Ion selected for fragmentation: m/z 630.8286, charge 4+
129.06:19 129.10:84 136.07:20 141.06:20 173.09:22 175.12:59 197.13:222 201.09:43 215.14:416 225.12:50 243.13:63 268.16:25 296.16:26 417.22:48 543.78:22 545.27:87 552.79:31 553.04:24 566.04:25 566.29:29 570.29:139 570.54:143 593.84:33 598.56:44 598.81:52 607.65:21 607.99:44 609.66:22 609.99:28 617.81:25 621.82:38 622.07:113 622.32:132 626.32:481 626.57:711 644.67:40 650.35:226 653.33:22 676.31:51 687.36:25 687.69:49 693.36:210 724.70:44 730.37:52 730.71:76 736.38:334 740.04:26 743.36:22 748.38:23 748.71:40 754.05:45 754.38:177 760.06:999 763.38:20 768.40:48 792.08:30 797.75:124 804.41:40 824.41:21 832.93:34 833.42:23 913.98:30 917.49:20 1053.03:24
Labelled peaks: {"175.12": "y1 +R", "417.22": "y3 +NQ", "545.27": "y4 +Q", "676.31": "y5 +M", "804.41": "y6 +K", "917.49": "y7 +L", "593.84": "y9(2+) +RL", "768.40": "y12(2+) +GYE", "832.93": "y13(2+) +E", "607.65": "y14(3+) +R", "650.35": "y15(3+) +K", "693.36": "y16(3+) +E", "736.38": "y17(3+) +E", "760.06": "y18(3+) +A", "570.29": "y18(4+)", "797.75": "y19(3+) +L", "598.56": "y19(4+)", "243.13": "b2 +EL", "740.04": "b18(3+)", "824.41": "y13-17(2+)", "225.12": "b2-18", "296.16": "b3-18", "913.98": "b15-18(2+)", "215.14": "a2", "626.32": "precursor-18(4+)", "626.57": "precursor-17(4+)", "173.09": "int(AE-28)", "201.09": "int(AE)", "136.07": "imm Y", "570.54": "y18(4+) 13C", "598.81": "y19(4+) 13C", "607.99": "y14(3+) 13C"}
Best match: ELAEEKREGYERLLKMQNQR
Est. probability: 99%
Modified residues: none
Molecular formula: C106H178N34O35S
Monoisotopic mass: 2519.2915 Da
Precursor error: -2.4 ppm
Matched intensity: 75%
Bonds covered: 16 of 19
Source protein: Ferritin light chain (FTL, P02792)
Taxon: Homo sapiens
Neutral mass: 2519.285 Da
Order not fixed by the main ion series: G9-E11, R12-L13

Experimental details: Organism of origin: Homo sapiens. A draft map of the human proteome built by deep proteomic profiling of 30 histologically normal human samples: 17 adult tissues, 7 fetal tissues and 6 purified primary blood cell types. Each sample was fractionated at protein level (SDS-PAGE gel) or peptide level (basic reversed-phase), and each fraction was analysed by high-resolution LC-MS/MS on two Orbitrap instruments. The enzyme used for digestion was trypsin. Dissociation method: HCD.